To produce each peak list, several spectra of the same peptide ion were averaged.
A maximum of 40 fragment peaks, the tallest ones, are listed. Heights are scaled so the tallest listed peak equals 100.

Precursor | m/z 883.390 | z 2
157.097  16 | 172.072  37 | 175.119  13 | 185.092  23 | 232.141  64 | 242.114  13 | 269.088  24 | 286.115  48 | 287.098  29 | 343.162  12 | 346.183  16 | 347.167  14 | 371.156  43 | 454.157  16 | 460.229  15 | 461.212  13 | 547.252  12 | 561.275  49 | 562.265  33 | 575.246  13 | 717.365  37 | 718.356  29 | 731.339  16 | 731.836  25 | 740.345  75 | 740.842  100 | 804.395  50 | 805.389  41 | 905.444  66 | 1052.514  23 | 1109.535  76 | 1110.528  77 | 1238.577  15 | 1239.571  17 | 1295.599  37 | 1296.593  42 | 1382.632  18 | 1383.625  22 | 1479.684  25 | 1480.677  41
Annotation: 175.12 [y1 +R], 232.14 [y2 +G], 346.18 [y3 +N], 460.23 [y4 +N], 561.28 [y5 +T], 717.37 [y7 +GV], 804.40 [y8 +S], 905.44 [y9 +T], 1052.51 [y10 +F], 1109.54 [y11 +G], 1238.58 [y12 +E], 1295.60 [y13 +G], 1382.63 [y14 +S], 1479.68 [y15 +P], 740.35 [y15 2+], 172.07 [b2 +NG], 287.10 [b3 +N[+0.9840]], 731.34 [y15-H2O 2+], 731.84 [y15-NH3 2+], 269.09 [b3-H2O], 454.16 [b5-NH3], 157.10 [internal GV], 185.09 [internal PS], 242.11 [internal PSG], 286.12 [internal NNG], 371.16 [internal PSGE], 575.25 [internal PSGEGF], 718.36 [y7 iso1], 740.84 [y15 2+ iso1], 805.39 [y8 iso1], 1110.53 [y11 iso1], 1239.57 [y12 iso1], 1296.59 [y13 iso1], 1383.63 [y14 iso1], 1480.68 [y15 iso1]
Shortlist:
  NGN[+0.9840]PSGEGFTSGVTNNGR - fair
  N[+0.9840]GNPSGEGFTSGVTNNGR - speculative
Source protein: Outer membrane porin C (ompC, P06996)
Species: Escherichia coli

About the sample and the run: The sample material stems from Escherichia coli. For these spectra the fragmentation method was HCD.